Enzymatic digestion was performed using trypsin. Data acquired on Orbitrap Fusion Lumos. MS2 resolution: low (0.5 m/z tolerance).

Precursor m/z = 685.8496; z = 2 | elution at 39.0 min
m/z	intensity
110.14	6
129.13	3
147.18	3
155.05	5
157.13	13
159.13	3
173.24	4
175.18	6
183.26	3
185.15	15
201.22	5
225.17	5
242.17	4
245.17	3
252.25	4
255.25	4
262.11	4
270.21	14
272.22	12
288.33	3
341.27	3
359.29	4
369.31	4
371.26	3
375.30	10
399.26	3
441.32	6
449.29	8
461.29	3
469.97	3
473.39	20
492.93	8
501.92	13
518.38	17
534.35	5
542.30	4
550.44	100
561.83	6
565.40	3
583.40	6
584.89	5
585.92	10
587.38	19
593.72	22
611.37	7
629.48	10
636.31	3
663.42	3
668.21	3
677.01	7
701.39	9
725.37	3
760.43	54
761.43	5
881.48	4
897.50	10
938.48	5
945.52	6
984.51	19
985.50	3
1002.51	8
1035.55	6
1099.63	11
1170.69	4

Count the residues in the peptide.
The peptide is 12 residues long.

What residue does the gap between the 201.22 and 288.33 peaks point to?
A residue mass of 87.03, that of serine (S), matches the observed gap of 87.11.

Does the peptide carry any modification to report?
No.

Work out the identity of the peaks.
110.14,immonium H
157.13,y1-H2O
173.24,a2
175.18,y1
183.26,b2-H2O
201.22,b2
255.25,y2-NH3
270.21,b3-H2O
272.22,y2
288.33,b3
359.29,a4
369.31,b4-H2O
371.26,y3
449.29,y7^2+
492.93,y8^2+
534.35,y4
542.30,y9^2+
550.44,b10^2+
583.40,a6
585.92,y10^2+
611.37,b6
629.48,y11^2+
663.42,y5
677.01,prec-H2O^2+
760.43,y6
761.43,y6 isotope
897.50,y7
984.51,y8
985.50,y8 isotope
1099.63,b10
1170.69,y10

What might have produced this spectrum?
LSSVSHPEYVPR
Assignment confidence: probable